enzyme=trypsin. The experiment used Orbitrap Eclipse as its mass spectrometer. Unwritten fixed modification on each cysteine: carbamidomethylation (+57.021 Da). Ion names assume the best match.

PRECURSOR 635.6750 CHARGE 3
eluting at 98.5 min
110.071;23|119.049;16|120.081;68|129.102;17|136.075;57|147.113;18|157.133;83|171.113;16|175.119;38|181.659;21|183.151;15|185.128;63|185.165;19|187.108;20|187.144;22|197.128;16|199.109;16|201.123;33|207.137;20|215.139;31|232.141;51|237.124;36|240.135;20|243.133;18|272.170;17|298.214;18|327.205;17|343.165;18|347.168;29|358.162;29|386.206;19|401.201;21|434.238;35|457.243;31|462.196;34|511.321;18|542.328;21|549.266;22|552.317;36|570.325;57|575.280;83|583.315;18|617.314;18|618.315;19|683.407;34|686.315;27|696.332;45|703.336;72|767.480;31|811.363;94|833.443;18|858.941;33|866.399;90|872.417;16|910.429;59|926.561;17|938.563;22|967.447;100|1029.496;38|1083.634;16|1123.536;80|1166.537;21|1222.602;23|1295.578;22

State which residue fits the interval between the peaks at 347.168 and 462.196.
Delta = 115.028; match: aspartate (D) (residue mass 115.027).

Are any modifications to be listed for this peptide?
No reportable modification.

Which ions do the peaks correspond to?
175.12 = y1; 232.14 = y2; 347.17 = y3; 462.20 = y4; 575.28 = y5; 703.34 = y6; 866.40 = y7; 967.45 = y8; 1123.54 = y10; 1222.60 = y11; 185.13 = b2; 386.21 = b5; 570.33 = b7; 683.41 = b8; 938.56 = b11; 686.32 = y6-NH3; 343.17 = y6-H2O²⁺; 552.32 = b7-H2O; 157.13 = a2; 542.33 = a7; 201.12 = internal SL; 298.21 = internal LAI; 136.08 = imm Y

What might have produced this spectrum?
IAGGSLAIVGVTYQLDDGR, probability 0.99

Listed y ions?
y1, y2, y3, y4, y5, y6, y7, y8, y10 and y11.

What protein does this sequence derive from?
Carbonic anhydrase 2 (mtcA2, P9WPJ9), residues 175 to 193.

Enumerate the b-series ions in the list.
b2, b5, b7, b8 and b11.